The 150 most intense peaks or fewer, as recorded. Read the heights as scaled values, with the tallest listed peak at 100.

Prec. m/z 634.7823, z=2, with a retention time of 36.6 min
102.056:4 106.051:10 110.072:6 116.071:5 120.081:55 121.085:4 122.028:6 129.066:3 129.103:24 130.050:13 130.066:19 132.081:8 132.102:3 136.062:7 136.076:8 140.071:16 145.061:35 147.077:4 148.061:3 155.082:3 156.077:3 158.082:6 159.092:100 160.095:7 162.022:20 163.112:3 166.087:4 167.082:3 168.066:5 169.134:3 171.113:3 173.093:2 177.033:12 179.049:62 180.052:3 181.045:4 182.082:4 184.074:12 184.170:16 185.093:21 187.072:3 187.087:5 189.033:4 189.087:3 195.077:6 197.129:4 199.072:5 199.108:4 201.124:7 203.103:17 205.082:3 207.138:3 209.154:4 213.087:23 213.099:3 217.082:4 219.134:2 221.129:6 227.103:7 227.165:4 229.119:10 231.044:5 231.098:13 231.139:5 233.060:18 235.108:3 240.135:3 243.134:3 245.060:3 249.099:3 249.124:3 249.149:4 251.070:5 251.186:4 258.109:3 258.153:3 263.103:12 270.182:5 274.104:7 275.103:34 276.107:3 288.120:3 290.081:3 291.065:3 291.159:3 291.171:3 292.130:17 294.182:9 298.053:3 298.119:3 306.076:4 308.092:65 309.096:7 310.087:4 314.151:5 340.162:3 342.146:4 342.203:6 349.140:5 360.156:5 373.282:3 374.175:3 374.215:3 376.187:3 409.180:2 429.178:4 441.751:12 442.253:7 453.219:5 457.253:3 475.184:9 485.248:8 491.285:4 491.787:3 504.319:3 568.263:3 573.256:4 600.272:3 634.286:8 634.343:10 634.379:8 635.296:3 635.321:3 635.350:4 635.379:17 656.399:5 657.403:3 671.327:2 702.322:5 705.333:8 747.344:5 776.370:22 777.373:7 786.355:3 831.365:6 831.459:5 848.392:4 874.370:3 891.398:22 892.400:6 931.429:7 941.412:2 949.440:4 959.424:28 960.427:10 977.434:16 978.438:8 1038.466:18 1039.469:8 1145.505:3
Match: ETFDAREQWS [confident]
Modified residues: none
Theoretical neutral mass: 1267.5469 Da
Precursor error: +2.5 ppm
Bond coverage: 6 of 9
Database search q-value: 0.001
From protein: Cathepsin B (Ctsb, P10605)
Taxon: Mus musculus
Observed mass: 1267.550 Da
Residues whose order the peaks leave open: E1-T2, R6-Q8
Ions assigned:
102.06 a1+
106.05 y1+
120.08 immonium F
121.09 immonium F M+1
159.09 immonium W
160.10 immonium W M+1
203.10 a2+
213.09 b2-H2O+
231.10 b2+
292.13 y2+
360.16 b3-H2O+
475.18 b4-H2O+
485.25 int. AREQ
573.26 b9-H2O++
702.32 b6-H2O+
705.33 y5+
776.37 y6+
777.37 y6+ M+1
831.37 b7-H2O+
874.37 y7-NH3+
891.40 y7+
892.40 y7+ M+1
949.44 a8+
959.42 b8-H2O+
960.43 b8-H2O+ M+1
977.43 b8+
978.44 b8+ M+1
1038.47 y8+
1039.47 y8+ M+1
1145.51 b9-H2O+

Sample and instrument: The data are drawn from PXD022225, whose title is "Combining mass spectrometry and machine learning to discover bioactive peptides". The sample was prepared from Mus musculus. Peptidome map of seven metabolically active mouse tissues (liver, muscle, ileum, brain, pancreas, epididymal and subcutaneous fat) from four diabetes-research mouse groups: leptin receptor-deficient db/db versus db/+ on C57BL/KS, and C57BL/6J on low-fat versus high-fat diet, with 12 animals per group. The data were used to train a machine learning model that ranks candidate bioactive peptides, some of which were then tested for function. Sample details: material: liver; strain: C57BL/KS; genotype: Lepr db/+; health: lean control; time: age 15 weeks. Prep note: protease digestion skipped. Fragmentation was done with HCD.